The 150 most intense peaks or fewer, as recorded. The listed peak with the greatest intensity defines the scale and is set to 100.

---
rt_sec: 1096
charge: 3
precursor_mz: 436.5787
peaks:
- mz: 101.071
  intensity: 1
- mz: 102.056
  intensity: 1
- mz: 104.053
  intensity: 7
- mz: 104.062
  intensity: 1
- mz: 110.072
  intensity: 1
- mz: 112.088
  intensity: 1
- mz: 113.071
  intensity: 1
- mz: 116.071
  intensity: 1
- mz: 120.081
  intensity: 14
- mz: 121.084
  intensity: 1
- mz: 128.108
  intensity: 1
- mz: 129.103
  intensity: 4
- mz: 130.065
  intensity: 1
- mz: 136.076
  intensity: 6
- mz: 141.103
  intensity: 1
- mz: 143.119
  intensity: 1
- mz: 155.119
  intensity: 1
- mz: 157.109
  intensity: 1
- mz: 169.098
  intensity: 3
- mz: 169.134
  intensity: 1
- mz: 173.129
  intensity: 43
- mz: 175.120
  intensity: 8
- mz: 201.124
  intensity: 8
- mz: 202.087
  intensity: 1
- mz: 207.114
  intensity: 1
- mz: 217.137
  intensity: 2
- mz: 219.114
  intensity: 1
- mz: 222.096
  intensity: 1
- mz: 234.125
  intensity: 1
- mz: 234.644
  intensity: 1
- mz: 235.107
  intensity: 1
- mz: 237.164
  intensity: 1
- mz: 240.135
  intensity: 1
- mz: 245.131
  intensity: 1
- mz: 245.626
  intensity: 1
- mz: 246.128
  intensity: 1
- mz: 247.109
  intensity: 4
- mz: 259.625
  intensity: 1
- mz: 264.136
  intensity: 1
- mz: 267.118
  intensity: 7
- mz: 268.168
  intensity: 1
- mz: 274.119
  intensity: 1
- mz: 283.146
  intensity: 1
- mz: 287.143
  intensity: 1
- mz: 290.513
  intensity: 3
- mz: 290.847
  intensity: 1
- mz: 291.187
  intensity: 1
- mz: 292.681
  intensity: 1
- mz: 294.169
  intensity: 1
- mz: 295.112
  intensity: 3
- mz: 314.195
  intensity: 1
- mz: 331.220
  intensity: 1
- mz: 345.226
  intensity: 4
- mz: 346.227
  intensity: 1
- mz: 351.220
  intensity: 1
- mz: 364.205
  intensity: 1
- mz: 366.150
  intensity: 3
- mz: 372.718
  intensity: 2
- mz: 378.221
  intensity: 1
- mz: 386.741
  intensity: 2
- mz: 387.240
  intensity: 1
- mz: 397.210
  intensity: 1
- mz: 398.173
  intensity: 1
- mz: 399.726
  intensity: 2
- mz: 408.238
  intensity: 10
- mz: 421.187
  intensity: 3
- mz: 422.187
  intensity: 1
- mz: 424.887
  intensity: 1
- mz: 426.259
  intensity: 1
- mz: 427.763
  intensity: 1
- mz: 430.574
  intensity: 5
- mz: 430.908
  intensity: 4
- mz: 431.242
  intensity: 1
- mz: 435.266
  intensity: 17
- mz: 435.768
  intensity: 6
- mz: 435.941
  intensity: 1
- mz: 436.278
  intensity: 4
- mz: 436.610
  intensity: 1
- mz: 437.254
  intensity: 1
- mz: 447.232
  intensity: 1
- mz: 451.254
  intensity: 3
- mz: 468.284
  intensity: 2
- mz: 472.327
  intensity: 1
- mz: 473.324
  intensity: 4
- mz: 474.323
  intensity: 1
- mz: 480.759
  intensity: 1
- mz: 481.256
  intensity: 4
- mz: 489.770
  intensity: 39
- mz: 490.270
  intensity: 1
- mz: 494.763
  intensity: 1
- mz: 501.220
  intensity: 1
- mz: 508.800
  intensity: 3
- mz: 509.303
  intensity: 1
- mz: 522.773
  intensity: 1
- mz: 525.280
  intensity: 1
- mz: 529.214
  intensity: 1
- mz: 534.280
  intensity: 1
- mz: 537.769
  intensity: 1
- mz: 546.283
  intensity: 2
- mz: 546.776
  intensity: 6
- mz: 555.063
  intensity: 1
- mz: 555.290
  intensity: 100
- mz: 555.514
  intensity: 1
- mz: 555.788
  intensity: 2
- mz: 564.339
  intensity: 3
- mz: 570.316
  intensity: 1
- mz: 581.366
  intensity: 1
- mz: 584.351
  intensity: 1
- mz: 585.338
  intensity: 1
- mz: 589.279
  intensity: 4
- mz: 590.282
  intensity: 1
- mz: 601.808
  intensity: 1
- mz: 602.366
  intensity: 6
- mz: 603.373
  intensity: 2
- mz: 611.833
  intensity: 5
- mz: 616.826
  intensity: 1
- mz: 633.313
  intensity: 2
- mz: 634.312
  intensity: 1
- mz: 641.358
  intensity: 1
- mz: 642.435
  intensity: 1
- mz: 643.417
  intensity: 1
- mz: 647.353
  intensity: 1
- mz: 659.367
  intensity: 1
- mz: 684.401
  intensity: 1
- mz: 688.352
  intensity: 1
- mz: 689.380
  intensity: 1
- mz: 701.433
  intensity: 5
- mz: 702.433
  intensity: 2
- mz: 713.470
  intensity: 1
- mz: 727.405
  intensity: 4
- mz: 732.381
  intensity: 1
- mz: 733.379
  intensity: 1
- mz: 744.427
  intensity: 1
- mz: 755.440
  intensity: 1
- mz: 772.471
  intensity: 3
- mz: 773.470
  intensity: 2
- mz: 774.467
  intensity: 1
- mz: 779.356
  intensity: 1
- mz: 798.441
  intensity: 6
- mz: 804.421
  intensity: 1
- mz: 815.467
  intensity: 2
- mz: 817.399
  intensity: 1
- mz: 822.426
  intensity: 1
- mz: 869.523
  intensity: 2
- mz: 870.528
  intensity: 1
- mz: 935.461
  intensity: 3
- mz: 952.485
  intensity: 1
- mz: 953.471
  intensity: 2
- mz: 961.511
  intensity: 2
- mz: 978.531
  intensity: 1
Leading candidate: QYFPAVEKGIR
Reliability: 99%
Mods: none | Calculated monoisotopic mass: 1306.7034 Da | Precursor error: +8.3 ppm | Bonds covered: 8 of 10 | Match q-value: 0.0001 | Protein match: Elongation factor G (DEACI_2069, A0A8S0VWZ4) | Location: 513-523 | Protein's organism: Acididesulfobacillus acetoxydans | Order not fixed by the main ion series: Q1-Y2, G9-I10
Peak annotations: y1+ +R (175.120), y3+ +GI (345.226), y4+ +K (473.324), y4++ (237.164), y5+ +E (602.366), y6+ +V (701.433), y6++ (351.220), y7+ +A (772.471), y7++ (386.741), y8+ +P (869.523), y8+++ (290.513), y9++ +F (508.800), y1-H2O+ (157.109), y5-H2O+ (584.351), y5-NH3+ (585.338), y5-H2O++ (292.681), y6-NH3+ (684.401), y7-NH3+ (755.440), y8-H2O++ (426.259), b2-H2O+ (274.119), b3-H2O+ (421.187), b5-H2O+ (589.279), b6-H2O+ (688.352), b7-H2O+ (817.399), a1+ (101.071), a2+ (264.136), precursor-H2O+++ (430.574), imm. E (102.056), imm. R-NH3 (112.088), imm. F (120.081), imm. Y (136.076), imm. F isotope (121.084), y8+++ isotope (290.847), y3+ isotope (346.227), y7++ isotope (387.240), b3-H2O+ isotope (422.187), precursor-H2O+++ isotope (430.908), precursor-H2O+++ 2nd isotope (431.242), y4+ isotope (474.323), y9++ isotope (509.303), b5-H2O+ isotope (590.282), y5+ isotope (603.373), y6+ isotope (702.433), y7+ isotope (773.470), y7+ 2nd isotope (774.467), y8+ isotope (870.528)
Probable co-eluting peptide: SLMYAYIHRR (3+, m/z 437.23): b2+ (201.124), y2+ (331.220), y3+ (468.284), y4+ (581.366), y5+ (744.427), y6+ (815.467), y7+ (978.531)

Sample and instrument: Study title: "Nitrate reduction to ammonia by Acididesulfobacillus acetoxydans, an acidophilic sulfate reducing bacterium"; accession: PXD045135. Sampled organism(s): Acididesulfobacillus acetoxydans. Recorded for this sample: strain: DSM 29876; material: cells; medium: anoxic basal medium with glycerol and yeast extract; time: mid-exponential phase; treatment: sulfate as electron acceptor (20 mM sulfate). Digestion was done with trypsin. Mass spectrometer: Orbitrap Exploris 480. Fragmentation method: HCD.